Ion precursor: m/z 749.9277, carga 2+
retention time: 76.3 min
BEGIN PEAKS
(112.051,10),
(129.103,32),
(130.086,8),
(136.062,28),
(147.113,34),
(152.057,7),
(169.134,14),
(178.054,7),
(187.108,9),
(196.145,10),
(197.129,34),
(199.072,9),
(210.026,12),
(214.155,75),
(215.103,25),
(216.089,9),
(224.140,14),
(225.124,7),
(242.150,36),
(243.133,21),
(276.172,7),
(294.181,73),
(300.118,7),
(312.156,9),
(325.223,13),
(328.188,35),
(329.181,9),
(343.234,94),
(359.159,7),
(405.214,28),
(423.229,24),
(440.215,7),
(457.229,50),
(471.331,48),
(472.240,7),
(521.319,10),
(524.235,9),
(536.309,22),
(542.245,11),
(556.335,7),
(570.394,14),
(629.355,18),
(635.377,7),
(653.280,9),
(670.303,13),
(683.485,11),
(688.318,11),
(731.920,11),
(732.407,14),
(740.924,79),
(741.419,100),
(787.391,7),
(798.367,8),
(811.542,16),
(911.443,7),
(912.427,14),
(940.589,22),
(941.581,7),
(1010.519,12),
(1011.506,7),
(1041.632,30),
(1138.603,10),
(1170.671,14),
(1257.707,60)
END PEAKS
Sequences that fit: {"QLSETEQLVKPVK": 0.99}
Modifications: none | Elemental formula: C66H115N17O22 | Theoretical neutral mass: 1497.8403 Da | Precursor mass error: +0.4 ppm | Intensity explained: 66% | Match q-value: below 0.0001 | Protein match: Phosphoribosylaminoimidazole-succinocarboxamide synthase (purC, P65891) | Organism: Staphylococcus aureus | Order not fixed by the main ion series: Q1-L2, P11-V12
Peaks accounted for:
y1-H2O 129.10
y1-NH3 130.09
y1 147.11
int PV-CO 169.13
int PV 197.13
a2 214.16
b2-H2O 224.14
b2-NH3 225.12
b2 242.15
b3-NH3 312.16
y3-H2O 325.22
b3 329.18
y3 343.23
int TEQ 359.16
b4-H2O 440.22
y4 471.33
int TEQL 472.24
y9 2+ 521.32
b5-NH3 542.25
y5 570.39
y11 2+ 629.36
b6-H2O 670.30
y6 683.49
b6 688.32
precursor-H2O 2+ 740.92
precursor-NH3 2+ 741.42
b7-H2O 798.37
y7 811.54
b8-H2O 911.44
b8-NH3 912.43
y8 940.59
b9-H2O 1010.52
b9-NH3 1011.51
y9 1041.63
b10-H2O 1138.60
y10 1170.67
y11 1257.71

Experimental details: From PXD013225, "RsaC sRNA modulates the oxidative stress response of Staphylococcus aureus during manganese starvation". The biological material was derived from Staphylococcus aureus. Conditions of this sample: material: cytoplasmic proteins; method: label-free nanoLC-MS/MS. Cleavage enzyme: trypsin.